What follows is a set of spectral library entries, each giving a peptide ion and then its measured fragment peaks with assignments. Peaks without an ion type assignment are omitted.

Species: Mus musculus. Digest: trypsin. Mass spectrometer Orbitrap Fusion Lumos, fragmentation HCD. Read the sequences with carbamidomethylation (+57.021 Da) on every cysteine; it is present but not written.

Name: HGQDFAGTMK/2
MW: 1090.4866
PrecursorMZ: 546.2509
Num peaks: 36
129.101 49 y1-H2O
130.086 26 y1-NH3
147.112 61 y1
167.092 13 a2
195.087 75 b2
260.142 8 y2-H2O
278.153 39 y2
305.135 10 b3-H2O
323.145 8 b3
328.642 11 b6²⁺
357.154 7 b7²⁺
379.201 13 y3
407.679 6 b8²⁺
418.212 10 y4-H2O
436.222 28 y4
438.173 31 b4
507.261 15 y5
537.246 53 precursor-H2O²⁺
557.247 6 a5
585.241 27 b5
628.289 5 a6
638.265 5 b6-H2O
654.327 32 y6
656.281 22 b6
713.300 31 b7
769.355 24 y7
786.354 8 a8
796.339 37 b8-H2O
814.348 48 b8
879.401 9 y8-H2O
880.391 11 y8-NH3
897.415 22 y8
927.379 13 b9-H2O
936.426 13 y9-H2O
945.391 14 b9
954.436 100 y9
How sure: firm, 99%

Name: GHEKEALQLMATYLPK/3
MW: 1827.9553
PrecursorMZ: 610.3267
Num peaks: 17
129.101 40 y1-H2O
130.085 13 y1-NH3
136.075 33 imm(Y)
147.112 31 y1
195.086 31 b2
226.154 17 y2-H2O
244.164 100 y2
357.250 12 y3
438.716 13 b8-NH3²⁺
447.230 15 b8²⁺
621.360 20 y5
652.304 13 b6
692.398 43 y6
765.391 15 b7
823.437 49 y7
893.448 16 b8
936.520 33 y8
How sure: firm, 99%

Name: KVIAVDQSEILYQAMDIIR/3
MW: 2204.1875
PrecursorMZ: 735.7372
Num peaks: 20
136.075 61 imm(Y)
175.118 19 y1
292.130 17 YQ internal
401.289 14 y3
496.746 8 y8-NH3²⁺
511.359 21 b5
516.314 31 y4
626.392 8 b6
647.354 45 y5
718.392 100 y6
754.453 9 b7
828.446 10 y7-H2O
829.432 30 y7-NH3
846.452 65 y7
923.980 11 y16-H2O²⁺
970.523 62 b9
1009.516 64 y8
1083.607 51 b10
1122.597 20 y9
1196.694 25 b11
How sure: firm, 99%

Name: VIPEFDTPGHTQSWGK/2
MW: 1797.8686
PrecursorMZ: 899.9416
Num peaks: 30
129.101 6 y1-H2O
147.113 4 y1
185.164 24 a2
199.107 13 TP internal
204.134 10 y2
213.159 7 b2
227.102 32 PE internal
374.172 12 PEF internal
390.214 8 y3
477.244 8 y4
489.198 24 PEFD internal
499.245 4 y9²⁺
549.769 5 y10²⁺
590.250 14 PEFDT internal
605.305 3 y5
671.808 3 y12-H2O²⁺
680.819 16 y12²⁺
706.352 10 y6
745.336 6 y13²⁺
784.862 23 y14-H2O²⁺
785.362 24 y14-NH3²⁺
793.867 100 y14²⁺
843.412 4 y7
850.408 6 y15²⁺
997.487 61 y9
1098.535 17 y10
1213.560 11 y11
1360.633 10 y12
1489.666 3 y13
1586.729 8 y14
How sure: firm, 99%